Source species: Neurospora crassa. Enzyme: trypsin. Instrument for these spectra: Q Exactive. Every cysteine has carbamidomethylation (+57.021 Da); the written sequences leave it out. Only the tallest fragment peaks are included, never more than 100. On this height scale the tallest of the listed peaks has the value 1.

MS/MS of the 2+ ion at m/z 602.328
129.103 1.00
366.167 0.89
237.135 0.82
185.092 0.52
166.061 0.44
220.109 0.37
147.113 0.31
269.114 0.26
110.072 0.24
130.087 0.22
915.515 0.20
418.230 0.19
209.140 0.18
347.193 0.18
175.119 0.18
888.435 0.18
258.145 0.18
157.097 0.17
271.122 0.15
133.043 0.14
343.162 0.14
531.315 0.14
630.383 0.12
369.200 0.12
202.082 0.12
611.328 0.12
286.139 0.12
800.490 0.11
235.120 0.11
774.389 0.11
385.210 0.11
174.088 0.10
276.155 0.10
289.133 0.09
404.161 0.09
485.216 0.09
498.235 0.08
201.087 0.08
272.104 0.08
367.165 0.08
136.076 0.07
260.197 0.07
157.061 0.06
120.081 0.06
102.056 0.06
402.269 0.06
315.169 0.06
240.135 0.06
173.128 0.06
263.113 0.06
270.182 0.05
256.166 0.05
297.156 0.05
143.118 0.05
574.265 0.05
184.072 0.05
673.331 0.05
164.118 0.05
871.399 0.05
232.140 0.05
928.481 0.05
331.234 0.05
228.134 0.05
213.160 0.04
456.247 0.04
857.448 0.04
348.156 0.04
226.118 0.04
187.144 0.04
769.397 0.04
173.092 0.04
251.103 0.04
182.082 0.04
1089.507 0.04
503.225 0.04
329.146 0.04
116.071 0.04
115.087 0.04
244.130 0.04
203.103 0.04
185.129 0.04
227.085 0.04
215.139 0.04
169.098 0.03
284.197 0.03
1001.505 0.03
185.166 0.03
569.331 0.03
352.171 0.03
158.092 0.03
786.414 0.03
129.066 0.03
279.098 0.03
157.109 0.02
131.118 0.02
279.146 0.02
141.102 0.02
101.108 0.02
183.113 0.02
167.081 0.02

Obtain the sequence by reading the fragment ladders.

Precursor m/z = 602.328, charge = 2+, neutral mass = 1202.641 Da.

Beginning at water plus a proton (19.018), read the y ions from the C-terminus:
y1 147.113: +128.095 = K
y2 276.155: +129.042 = E
y3 347.193: +71.038 = A
y4 418.230: +71.037 = A
y5 531.315: +113.085 = L/I
y6 630.383: +99.068 = V
y8 800.490: +170.107 = a gap that fits A + V, or G + L/I (order open)
y9 915.515: +115.025 = D
Last y -> MH+ (whole peptide): 288.13 = a gap that fits C(+57.02) + K (order open)

b series (read from the N-terminus; start 1.007, a proton):
b2 289.133: +288.126 = a gap that fits C(+57.02) + K (order open)
b3 404.161: +115.028 = D
b5 574.265: +170.104 = a gap that fits A + V, or G + L/I (order open)
b6 673.331: +99.066 = V
b7 786.414: +113.083 = L/I
b8 857.448: +71.034 = A
b9 928.481: +71.033 = A
The last b ion falls 257.16 short of MH+ minus water, which corresponds to a gap that fits E + K, or R + T (order open)

Sequence with mass gaps: (288.126 Da)D(170.104 Da)VLAAEK. Read L as L or I.

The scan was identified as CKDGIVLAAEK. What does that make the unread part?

C(cam)K weighs 288.126, for the gap of 288.126.
GI weighs 170.106, for the gap of 170.104.
Whole peptide: calculated 1202.633 Da, measured 1202.641.

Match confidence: 90%
Peak identities:
m/z 101.108: imm. K
m/z 102.056: imm. E
m/z 129.103: y1-H2O
m/z 130.087: y1-NH3
m/z 133.043: a1
m/z 147.113: y1
m/z 256.166: int. LAA
m/z 258.145: y2-H2O
m/z 270.182: int. GIV
m/z 271.122: b2-H2O
m/z 272.104: b2-NH3
m/z 276.155: y2
m/z 284.197: int. VLA
m/z 286.139: int. DGI
m/z 289.133: b2
m/z 347.193: y3
m/z 385.210: int. DGIV
m/z 404.161: b3
m/z 418.230: y4
m/z 531.315: y5
m/z 574.265: b5
m/z 630.383: y6
m/z 673.331: b6
m/z 769.397: b7-NH3
m/z 786.414: b7
m/z 800.490: y8
m/z 857.448: b8
m/z 915.515: y9
m/z 928.481: b9